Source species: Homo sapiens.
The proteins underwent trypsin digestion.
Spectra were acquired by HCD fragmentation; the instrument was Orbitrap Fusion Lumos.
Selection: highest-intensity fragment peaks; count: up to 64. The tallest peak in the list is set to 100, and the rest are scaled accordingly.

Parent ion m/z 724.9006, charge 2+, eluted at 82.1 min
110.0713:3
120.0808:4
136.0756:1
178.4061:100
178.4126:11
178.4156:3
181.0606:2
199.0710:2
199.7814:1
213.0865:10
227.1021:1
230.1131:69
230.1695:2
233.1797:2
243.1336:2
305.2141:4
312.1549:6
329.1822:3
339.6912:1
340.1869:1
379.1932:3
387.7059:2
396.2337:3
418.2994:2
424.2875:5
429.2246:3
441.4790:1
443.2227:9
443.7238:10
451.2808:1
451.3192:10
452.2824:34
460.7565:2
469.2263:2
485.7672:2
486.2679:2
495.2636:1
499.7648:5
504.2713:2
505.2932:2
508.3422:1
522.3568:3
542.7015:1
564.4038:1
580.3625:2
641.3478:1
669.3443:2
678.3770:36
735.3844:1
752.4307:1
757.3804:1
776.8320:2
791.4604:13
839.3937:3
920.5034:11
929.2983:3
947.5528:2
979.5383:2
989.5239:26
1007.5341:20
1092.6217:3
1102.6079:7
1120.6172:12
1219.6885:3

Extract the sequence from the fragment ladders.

At charge 2+, a precursor m/z of 724.9006 gives a neutral mass of 1447.787 Da.

b series | from N-terminus | start H+ (1.007):
b1 452.2824: +451.2751 = F with the terminal +304.21
b3 678.3770: +226.0946 = perhaps E + P (order unknown)
b4 791.4604: +113.0834 = L/I
b5 920.5034: +129.0430 = E
b6 1007.5341: +87.0307 = S
b7 1120.6172: +113.0831 = L/I
b8 1219.6885: +99.0713 = V
What is left from the last b ion to MH+ less water: 211.09 = perhaps N + P (order unknown)

From these steps alone: [TMTpro]-F<226.0946>LESLV<211.09>. I and L are not distinguished.

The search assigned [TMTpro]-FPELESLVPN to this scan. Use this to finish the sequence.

- PE: calculated 226.095, observed 226.0946
- PN: calculated 211.096, observed 211.09
The whole peptide comes to 1447.788 Da, against 1447.787 measured.

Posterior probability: 0.99
What each peak is: 230.1131 -> y2+; 678.3770 -> b3+; 452.2824 -> b1+; 989.5239 -> b6-H2O+; 1007.5341 -> b6+; 791.4604 -> b4+; 1120.6172 -> b7+; 920.5034 -> b5+; 213.0865 -> y2-NH3+; 1102.6079 -> b7-H2O+; 312.1549 -> y3-NH3+; 424.2875 -> a1+; 305.2141 -> cleaved tag; 120.0808 -> F immonium; 1219.6885 -> b8+; 1092.6217 -> a7+; 329.1822 -> y3+; 669.3443 -> internal PELESL; 469.2263 -> internal PELE; 243.1336 -> internal EL; 979.5383 -> a6+; 340.1869 -> internal PEL; 227.1021 -> internal PE